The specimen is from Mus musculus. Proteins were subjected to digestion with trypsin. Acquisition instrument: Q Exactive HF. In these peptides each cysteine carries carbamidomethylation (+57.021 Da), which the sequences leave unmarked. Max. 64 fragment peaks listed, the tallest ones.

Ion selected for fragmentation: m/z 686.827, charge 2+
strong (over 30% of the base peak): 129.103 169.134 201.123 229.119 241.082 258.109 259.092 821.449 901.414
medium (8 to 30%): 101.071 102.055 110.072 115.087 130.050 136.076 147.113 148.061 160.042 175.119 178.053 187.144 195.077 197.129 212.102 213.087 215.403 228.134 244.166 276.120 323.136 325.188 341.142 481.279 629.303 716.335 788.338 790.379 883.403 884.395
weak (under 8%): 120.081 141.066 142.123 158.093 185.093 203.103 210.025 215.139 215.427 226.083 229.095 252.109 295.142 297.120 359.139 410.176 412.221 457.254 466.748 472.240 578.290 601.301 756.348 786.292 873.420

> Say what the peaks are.
b8 (901.414) | y2-H2O (258.109) | y2-NH3 (259.092) | Imm-Q (101.071) | b2-H2O (197.129) | Imm-H (110.072) | y1 (148.061) | b8-NH3 (884.395) | y1-H2O (130.050) | b8-H2O (883.403) | internal-QPV (325.188) | Imm-Y (136.076) | y2 (276.120) | a2 (187.144) | Imm-E (102.055) | b6 (716.335) | b5 (629.303) | a8 (873.420) | internal-HSGQ (410.176) | y4 (472.240) | b2 (215.139)

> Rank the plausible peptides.
LTYNHSGQPVQE
Probability: 99%

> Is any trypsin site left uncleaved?
No, none.

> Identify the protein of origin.
AP-1 complex subunit gamma-like 2 (Ap1g2, O88512), residues 767 to 778.

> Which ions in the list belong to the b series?
b2, b5, b6 and b8.

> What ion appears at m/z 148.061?
The peak at m/z 148.061 is y1: the last residue (E), charge 1+.